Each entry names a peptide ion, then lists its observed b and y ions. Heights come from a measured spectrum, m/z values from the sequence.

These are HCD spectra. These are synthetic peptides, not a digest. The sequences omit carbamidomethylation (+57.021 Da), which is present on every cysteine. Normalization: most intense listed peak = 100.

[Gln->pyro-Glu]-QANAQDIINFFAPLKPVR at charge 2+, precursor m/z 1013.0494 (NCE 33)
	[175.119, 10] [y1]
	[183.076, 3] [b2]
	[274.187, 2] [y2]
	[297.119, 72] [b3]
	[368.156, 80] [b4]
	[371.240, 65] [y3]
	[496.215, 36] [b5]
	[499.335, 11] [y4]
	[537.827, 1] [y9^2+]
	[594.848, 5] [y10^2+]
	[611.242, 100] [b6]
	[612.419, 2] [y5]
	[651.390, 3] [y11^2+]
	[707.932, 4] [y12^2+]
	[709.472, 68] [y6]
	[724.326, 30] [b7]
	[765.446, 2] [y13^2+]
	[780.509, 35] [y7]
	[829.475, 3] [y14^2+]
	[837.410, 9] [b8]
	[864.993, 2] [y15^2+]
	[927.577, 35] [y8]
	[1074.646, 26] [y9]
	[1098.521, 16] [b10]
	[1188.689, 62] [y10]
	[1301.773, 45] [y11]
	[1414.857, 11] [y12]
	[1529.884, 15] [y13]
	[1657.942, 3] [y14]

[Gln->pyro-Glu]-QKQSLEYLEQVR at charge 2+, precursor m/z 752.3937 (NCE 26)
	[175.119, 39] [y1]
	[240.134, 61] [b2]
	[274.187, 23] [y2]
	[368.193, 50] [b3]
	[402.246, 45] [y3]
	[455.225, 36] [b4]
	[531.289, 68] [y4]
	[568.309, 39] [b5]
	[632.830, 9] [y10^2+]
	[644.373, 65] [y5]
	[696.878, 2] [y11^2+]
	[697.352, 27] [b6]
	[807.436, 98] [y6]
	[860.415, 10] [b7]
	[936.479, 100] [y7]
	[973.499, 8] [b8]
	[1049.563, 30] [y8]
	[1102.542, 5] [b9]
	[1136.595, 55] [y9]
	[1230.600, 3] [b10]
	[1264.653, 15] [y10]
	[1329.668, 4] [b11]

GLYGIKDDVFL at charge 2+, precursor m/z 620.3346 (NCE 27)
	[132.102, 31] [y1]
	[171.113, 7] [b2]
	[279.170, 85] [y2]
	[334.176, 5] [b3]
	[391.198, 10] [b4]
	[431.719, 1] [b8^2+]
	[504.282, 8] [b5]
	[535.282, 5] [y9^2+]
	[736.388, 10] [y6]
	[747.404, 2] [b7]
	[849.472, 5] [y7]
	[862.430, 17] [b8]
	[906.493, 21] [y8]
	[961.499, 100] [b9]
	[1069.556, 14] [y9]
	[1108.567, 21] [b10]

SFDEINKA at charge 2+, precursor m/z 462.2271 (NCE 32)
	[218.150, 53] [y2]
	[235.108, 52] [b2]
	[332.193, 60] [y3]
	[350.135, 16] [b3]
	[445.277, 27] [y4]
	[479.177, 7] [b4]
	[574.320, 24] [y5]
	[689.346, 100] [y6]
	[836.415, 5] [y7]